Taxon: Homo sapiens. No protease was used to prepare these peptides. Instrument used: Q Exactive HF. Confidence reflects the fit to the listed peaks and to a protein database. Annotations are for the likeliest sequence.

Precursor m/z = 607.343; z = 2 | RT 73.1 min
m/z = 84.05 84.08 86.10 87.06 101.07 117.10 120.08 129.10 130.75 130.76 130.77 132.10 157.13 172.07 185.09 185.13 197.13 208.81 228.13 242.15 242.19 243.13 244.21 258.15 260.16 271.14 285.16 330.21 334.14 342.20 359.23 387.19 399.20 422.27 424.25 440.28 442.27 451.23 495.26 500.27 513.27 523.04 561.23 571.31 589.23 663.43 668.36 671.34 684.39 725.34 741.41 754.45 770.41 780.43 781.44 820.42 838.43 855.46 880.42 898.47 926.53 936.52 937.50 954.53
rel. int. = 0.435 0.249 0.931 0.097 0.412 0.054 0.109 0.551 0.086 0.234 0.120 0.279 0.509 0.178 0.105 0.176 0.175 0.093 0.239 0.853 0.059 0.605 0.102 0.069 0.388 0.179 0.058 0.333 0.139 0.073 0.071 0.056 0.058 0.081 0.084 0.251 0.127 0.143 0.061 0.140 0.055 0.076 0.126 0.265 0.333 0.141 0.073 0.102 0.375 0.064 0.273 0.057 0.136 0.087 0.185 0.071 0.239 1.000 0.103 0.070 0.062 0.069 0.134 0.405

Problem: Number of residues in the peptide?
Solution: 11 residues.

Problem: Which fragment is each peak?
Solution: 132.10 (y1) | 260.16 (y2) | 359.23 (y3) | 185.13 (b2) | 442.27 (b4) | 571.31 (b5) | 684.39 (b6) | 741.41 (b7) | 855.46 (b8) | 954.53 (b9) | 242.15 (y2-H2O) | 243.13 (y2-NH3) | 342.20 (y3-NH3) | 513.27 (y5-NH3) | 424.25 (b4-H2O) | 838.43 (b8-NH3) | 936.52 (b9-H2O) | 937.50 (b9-NH3) | 157.13 (a2) | 926.53 (a9) | 172.07 (internal GN) | 228.13 (internal VQ) | 242.19 (internal LK) | 258.15 (internal KE) | 271.14 (internal GNV) | 285.16 (internal IGN) | 387.19 (internal KEE) | 399.20 (internal GNVQ) | 500.27 (internal LKEE) | 84.05 (imm(E-H2O)) | 84.08 (imm(K-NH3)) | 86.10 (imm(L/I)) | 87.06 (imm(N)) | 101.07 (imm(Q))

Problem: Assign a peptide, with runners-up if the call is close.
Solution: ALKEEIGNVQL
Confidence: firm